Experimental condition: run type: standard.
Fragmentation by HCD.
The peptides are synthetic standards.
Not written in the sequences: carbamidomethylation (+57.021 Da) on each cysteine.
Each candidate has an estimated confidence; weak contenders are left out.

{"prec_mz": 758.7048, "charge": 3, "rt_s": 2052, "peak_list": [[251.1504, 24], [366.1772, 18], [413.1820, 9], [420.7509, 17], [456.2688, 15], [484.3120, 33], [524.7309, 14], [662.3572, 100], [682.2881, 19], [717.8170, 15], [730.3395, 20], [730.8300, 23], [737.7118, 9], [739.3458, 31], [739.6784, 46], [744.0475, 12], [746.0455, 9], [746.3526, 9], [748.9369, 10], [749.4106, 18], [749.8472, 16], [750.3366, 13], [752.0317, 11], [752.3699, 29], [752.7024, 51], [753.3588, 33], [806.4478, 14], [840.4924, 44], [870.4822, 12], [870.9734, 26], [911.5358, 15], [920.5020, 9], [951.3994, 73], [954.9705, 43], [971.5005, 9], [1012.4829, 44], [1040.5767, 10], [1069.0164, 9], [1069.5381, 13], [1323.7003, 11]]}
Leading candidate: HLDPACAADPWEAPTPRIEK
ID confidence: 90%
Molecular formula: C100H152N28O31S | Monoisotopic mass: 2273.0899 Da | Matched intensity: 57% | Order not fixed by the main ion series: P4-D9, P14-K20
Fragment assignments:
* 840.49 = y7
* 420.75 = y7^2+
* 911.54 = y8
* 456.27 = y8^2+
* 1040.58 = y9
* 1323.70 = y11
* 662.36 = y11^2+
* 954.97 = y17^2+
* 1012.48 = y18^2+
* 1069.02 = y19^2+
* 251.15 = b2
* 366.18 = b3
* 951.40 = b9
* 524.73 = b10^2+
* 682.29 = b12^2+
* 717.82 = b13^2+
* 752.70 = prec-H2O^3+
* 413.18 = int PWE